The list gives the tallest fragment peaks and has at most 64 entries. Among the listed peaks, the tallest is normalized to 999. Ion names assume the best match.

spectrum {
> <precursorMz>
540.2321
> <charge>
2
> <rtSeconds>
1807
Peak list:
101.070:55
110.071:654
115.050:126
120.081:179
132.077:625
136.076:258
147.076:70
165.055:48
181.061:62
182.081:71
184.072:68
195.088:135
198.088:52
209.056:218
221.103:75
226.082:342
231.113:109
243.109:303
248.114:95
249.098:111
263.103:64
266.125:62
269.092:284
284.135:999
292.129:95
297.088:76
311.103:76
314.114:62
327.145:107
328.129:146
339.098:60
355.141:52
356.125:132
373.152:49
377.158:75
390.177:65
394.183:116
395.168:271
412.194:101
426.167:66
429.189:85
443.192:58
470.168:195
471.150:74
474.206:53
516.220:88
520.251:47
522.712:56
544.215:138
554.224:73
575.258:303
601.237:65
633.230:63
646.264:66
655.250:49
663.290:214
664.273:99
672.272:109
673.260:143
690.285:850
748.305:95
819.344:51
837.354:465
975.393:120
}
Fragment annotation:
- immonium Q, 101.07
- immonium H, 110.07
- immonium F, 120.08
- immonium Y, 136.08
- y2, 147.08
- internal HG, 195.09
- y4-NH3^2+, 198.09
- b2-NH3, 226.08
- b2, 243.11
- internal FD, 263.10
- y3-H2O, 266.13
- y3, 284.14
- internal YQ, 292.13
- b3-NH3, 373.15
- b3, 390.18
- y4-H2O, 394.18
- y4-NH3, 395.17
- y4, 412.19
- internal FDY, 426.17
- internal YQH, 429.19
- y8-H2O^2+, 474.21
- internal DYQH, 544.22
- internal QFDY, 554.22
- y5, 575.26
- y6-H2O, 672.27
- y6-NH3, 673.26
- y6, 690.29
- y7-H2O, 819.34
- y7, 837.35
Putative peptide: NQFDYQHGA
Assignment confidence: confident, 99%
PTMs: none; Elemental formula: C47H62N14O16; Calculated mass: 1078.4468 Da; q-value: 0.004; Source protein: Arginine/serine-rich protein PNISR (PNISR, Q8TF01); Protein positions: 162-170; Observed mass: 1078.450 Da

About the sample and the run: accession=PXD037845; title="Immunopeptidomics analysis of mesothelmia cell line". Sample: Homo sapiens. No digest: the peptides were measured without adding a protease. MS instrument: Orbitrap Fusion.